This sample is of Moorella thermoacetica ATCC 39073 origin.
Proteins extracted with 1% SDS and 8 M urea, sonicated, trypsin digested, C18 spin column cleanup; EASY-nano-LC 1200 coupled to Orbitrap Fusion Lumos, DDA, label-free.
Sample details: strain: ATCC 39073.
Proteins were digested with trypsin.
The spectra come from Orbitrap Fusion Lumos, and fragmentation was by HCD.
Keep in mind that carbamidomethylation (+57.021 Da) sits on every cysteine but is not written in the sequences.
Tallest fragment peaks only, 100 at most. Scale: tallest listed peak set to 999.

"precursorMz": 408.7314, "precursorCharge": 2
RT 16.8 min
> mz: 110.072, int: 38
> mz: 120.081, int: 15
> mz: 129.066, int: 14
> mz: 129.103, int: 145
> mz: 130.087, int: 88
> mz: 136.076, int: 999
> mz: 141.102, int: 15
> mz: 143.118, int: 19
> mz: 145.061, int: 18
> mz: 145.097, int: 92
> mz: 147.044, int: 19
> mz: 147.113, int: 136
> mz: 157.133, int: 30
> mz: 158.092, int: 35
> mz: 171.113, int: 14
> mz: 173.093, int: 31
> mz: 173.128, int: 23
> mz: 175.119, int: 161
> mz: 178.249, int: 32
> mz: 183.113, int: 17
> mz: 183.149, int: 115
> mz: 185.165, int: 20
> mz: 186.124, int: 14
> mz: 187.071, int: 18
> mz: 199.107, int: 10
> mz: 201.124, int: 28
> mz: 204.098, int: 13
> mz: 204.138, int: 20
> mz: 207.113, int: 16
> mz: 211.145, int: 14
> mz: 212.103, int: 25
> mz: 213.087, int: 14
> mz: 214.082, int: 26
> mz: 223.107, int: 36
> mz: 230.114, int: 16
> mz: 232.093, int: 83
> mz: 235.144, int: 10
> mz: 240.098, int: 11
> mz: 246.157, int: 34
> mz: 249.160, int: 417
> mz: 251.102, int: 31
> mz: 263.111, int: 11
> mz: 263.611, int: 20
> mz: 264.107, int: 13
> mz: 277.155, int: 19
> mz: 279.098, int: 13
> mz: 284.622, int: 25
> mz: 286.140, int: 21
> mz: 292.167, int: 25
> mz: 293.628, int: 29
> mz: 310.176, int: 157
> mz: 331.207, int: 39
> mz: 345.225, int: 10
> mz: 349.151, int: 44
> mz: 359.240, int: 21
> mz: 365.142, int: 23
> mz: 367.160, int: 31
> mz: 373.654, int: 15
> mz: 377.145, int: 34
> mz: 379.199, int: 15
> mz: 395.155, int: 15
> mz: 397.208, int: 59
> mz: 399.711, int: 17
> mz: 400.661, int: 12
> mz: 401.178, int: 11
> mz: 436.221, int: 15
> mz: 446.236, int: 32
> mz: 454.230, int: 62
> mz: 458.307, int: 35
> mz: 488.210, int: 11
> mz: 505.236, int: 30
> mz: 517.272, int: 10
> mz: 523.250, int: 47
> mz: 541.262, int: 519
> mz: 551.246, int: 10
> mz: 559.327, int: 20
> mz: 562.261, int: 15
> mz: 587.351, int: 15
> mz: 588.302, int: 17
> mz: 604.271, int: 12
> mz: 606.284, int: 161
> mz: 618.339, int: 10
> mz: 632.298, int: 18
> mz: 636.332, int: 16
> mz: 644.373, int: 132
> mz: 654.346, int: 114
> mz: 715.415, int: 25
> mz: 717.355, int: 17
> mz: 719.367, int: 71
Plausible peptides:
1) TAGEVLAR	0.90
Modified residues: none
Molecular formula: C34H61N11O12
Theoretical neutral mass: 815.4501 Da
Explained intensity: 12%
Backbone bonds with an ion: 7 of 7
Observed mass: 815.448 Da
Order not fixed by the main ion series: none
Assignments:
y1+ 175.12
y2+ 246.16
y3+ 359.24
y4+ 458.31
y5+ 587.35
y6+ 644.37
y7+ 715.42
b2+ 173.09
b3+ 230.11
y1-NH3+ 158.09
b3-H2O+ 212.10
a2+ 145.10